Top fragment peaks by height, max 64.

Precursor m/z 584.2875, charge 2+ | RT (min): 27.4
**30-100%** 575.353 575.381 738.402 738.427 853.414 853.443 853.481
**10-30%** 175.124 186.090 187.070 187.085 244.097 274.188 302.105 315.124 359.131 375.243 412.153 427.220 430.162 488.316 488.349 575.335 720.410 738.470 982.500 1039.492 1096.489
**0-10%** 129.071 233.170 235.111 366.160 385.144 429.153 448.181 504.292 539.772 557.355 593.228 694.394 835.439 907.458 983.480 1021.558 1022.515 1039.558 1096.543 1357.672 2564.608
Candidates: {"AGGEDYSLTVR": "99%"}
Elemental formula: C49H78N14O19; Theoretical neutral mass: 1166.5568 Da; Mass error: +3.1 ppm; Neutral mass: 1166.560 Da; Order not fixed by the main ion series: none
Fragment matches:
y7: 853.44
y6: 738.43
y5: 575.35
y3: 375.24
y4: 488.32
y8: 982.50
int. GGE: 244.10
y2: 274.19
y9: 1039.49
int. GE: 187.07
y1: 175.12
b3: 186.09
b5: 430.16
int. GED: 302.11
y7^2: 427.22
y6-H2O: 720.41
b4: 315.12
b5-H2O: 412.15
b2: 129.07
y10: 1096.54
y10-H2O^2: 539.77
b6: 593.23
y5-H2O: 557.36
y7-H2O: 835.44
y9-NH3: 1022.52

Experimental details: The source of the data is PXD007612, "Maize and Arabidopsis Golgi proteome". The study's record names Arabidopsis thaliana and Zea mays. The enzyme used for digestion was trypsin. Mass spectrometer used: TripleTOF 5600.